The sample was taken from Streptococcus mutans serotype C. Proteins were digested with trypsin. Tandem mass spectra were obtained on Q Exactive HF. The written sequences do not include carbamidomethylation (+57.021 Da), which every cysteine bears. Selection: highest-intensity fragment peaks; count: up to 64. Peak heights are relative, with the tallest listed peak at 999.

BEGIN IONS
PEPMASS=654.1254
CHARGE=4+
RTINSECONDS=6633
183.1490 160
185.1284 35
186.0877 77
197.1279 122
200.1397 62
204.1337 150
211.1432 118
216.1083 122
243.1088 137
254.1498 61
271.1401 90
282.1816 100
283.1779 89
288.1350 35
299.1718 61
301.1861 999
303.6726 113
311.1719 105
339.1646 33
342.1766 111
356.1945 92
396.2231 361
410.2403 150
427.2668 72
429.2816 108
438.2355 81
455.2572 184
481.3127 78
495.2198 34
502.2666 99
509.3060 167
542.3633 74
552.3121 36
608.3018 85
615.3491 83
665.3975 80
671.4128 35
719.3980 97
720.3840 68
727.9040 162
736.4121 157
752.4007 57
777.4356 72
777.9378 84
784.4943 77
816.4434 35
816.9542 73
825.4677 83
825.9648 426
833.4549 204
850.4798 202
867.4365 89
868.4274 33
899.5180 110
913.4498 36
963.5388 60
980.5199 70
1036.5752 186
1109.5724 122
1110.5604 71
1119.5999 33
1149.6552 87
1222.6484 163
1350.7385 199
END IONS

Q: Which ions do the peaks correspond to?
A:
LP-CO internal 183.1490
AL internal 185.1284
NA internal 186.0877
PV internal 197.1279
y2 204.1337
LP internal 211.1432
GNA internal 243.1088
PVG internal 254.1498
b3 271.1401
ALP internal 282.1816
y3-H2O 283.1779
NAL internal 299.1718
y3 301.1861
b4 342.1766
GNAL internal 356.1945
NALP internal 396.2231
a5 427.2668
y4 429.2816
b5-NH3 438.2355
b5 455.2572
HN(+0.98)IE internal 495.2198
PVGTF internal 502.2666
PLANI internal 509.3060
y5 542.3633
b6 552.3121
PVGTFI internal 615.3491
b7 665.3975
y6 671.4128
y13++ 727.9040
y14++ 777.4356
y14++ M+1 777.9378
y7 784.4943
y15-H2O++ 816.9542
y15++ 825.9648
b9-NH3 833.4549
b9 850.4798
y8 899.5180
y9 1036.5752
y10 1149.6552

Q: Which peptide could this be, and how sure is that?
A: VGNALPLANIPVGTFIHN(+0.98)IELKPGK
Probability correct: 0.99